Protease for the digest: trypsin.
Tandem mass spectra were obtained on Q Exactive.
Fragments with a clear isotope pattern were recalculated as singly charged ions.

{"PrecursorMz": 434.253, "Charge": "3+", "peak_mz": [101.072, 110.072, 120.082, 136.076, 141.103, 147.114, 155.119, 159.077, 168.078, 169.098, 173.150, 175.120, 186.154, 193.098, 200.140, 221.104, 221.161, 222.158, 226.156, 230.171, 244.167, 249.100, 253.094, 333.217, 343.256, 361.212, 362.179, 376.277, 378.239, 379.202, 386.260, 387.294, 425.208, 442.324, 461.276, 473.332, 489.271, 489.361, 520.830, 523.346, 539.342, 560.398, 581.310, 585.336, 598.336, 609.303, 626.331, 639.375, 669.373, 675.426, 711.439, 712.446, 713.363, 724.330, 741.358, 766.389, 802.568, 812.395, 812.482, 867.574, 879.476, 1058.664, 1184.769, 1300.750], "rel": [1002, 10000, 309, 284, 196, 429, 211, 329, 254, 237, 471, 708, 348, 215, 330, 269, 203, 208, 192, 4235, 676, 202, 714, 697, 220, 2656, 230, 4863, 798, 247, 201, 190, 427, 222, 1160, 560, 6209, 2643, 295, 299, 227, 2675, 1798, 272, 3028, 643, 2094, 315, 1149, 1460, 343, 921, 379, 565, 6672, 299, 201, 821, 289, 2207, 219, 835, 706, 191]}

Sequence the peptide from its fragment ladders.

The precursor has m/z 434.253 and charge 3+, which gives a neutral mass of 1299.737 Da.

The y ions, taken from the C-terminus, build up from water plus a proton (19.018):
y1 376.277: +357.259 = K(+229.16)
y2 489.361: +113.084 = L/I
y3 560.398: +71.037 = A
y4 675.426: +115.028 = D
y5 812.482: +137.056 = H
From: last y ion; to: whole peptide (MH+); difference: 488.26 = possibly C(+57.02) + V, or M + Q, after taking off the terminal +229.16

b series, read from the N-terminus, beginning at a proton (1.007):
b1 361.212: +360.205 = M with the terminal +229.16
b2 489.271: +128.059 = Q
b3 626.331: +137.060 = H
b4 741.358: +115.027 = D
b5 812.395: +71.037 = A
From: last b ion; to: whole peptide (MH+ - H2O); difference: 470.34 = possibly K(+229.16) + L/I

Assigned peptide (+229.16)-MQHDALK(+229.16), theoretical mass 1299.737 Da. Note that the steps do not separate L from I.

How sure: firm
Labelled peaks:
imm Q	101.072
imm H	110.072
tag ion	230.171
int HD	253.094
a_1	333.217
b_1	361.212
b_4-18^2	362.179
y_1	376.277
a_2	461.276
b_2	489.271
y_2	489.361
y_3	560.398
a_3	598.336
b_3-17	609.303
b_3	626.331
y_4	675.426
a_4	713.363
b_4-17	724.330
b_4	741.358
b_5	812.395
y_5	812.482
p	1300.750